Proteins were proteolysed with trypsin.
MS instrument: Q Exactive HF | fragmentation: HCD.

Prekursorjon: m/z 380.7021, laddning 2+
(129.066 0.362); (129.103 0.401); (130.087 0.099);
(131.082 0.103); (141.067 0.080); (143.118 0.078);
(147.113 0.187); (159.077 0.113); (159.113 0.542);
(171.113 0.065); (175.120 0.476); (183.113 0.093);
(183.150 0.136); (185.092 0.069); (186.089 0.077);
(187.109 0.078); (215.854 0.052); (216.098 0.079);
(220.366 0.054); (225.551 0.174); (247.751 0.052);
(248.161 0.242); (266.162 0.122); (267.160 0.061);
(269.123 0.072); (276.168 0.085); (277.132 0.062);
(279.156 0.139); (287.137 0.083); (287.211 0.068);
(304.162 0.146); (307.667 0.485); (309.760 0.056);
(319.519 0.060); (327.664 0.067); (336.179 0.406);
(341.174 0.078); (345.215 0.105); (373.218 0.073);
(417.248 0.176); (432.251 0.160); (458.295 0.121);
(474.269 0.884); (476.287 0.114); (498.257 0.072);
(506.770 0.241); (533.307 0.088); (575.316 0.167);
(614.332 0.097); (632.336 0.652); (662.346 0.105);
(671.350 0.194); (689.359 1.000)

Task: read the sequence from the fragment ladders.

The 2+ precursor ion, m/z 380.7021, has neutral mass 759.390 Da.

From a start of water plus a proton (19.018), the y ions read from the C-terminal end:
y1 175.120: +156.102 = R
y2 304.162: +129.042 = E
y3 417.248: +113.086 = L/I
y4 474.269: +57.021 = G
y5 575.316: +101.047 = T
y6 632.336: +57.020 = G
y7 689.359: +57.023 = G
From the last y ion to the whole peptide (MH+): 71.04 = A

b series, read from the N-terminus, starting from a proton (1.007):
b? 129.066: +128.059 = a gap consistent with Q, or A + G
b? 186.089: +57.023 = G
b? 287.137: +101.048 = T

Match: AGGTGLER, calculated mass 759.388 Da. Telling L from I takes more than these masses.

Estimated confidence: 0.99
Explained peaks: 175.120 y1, 304.162 y2, 417.248 y3, 474.269 y4, 575.316 y5, 632.336 y6, 689.359 y7, 129.066 b2, 186.089 b3, 287.137 b4, 279.156 y5-H2O++, 614.332 y6-H2O, 307.667 y6-H2O++, 671.350 y7-H2O, 336.179 y7-H2O++, 269.123 b4-H2O, 131.082 int(GT-CO), 141.067 int(GT-H2O), 143.118 int(GL-CO), 159.077 int(GT), 171.113 int(GL), 216.098 int(GGT)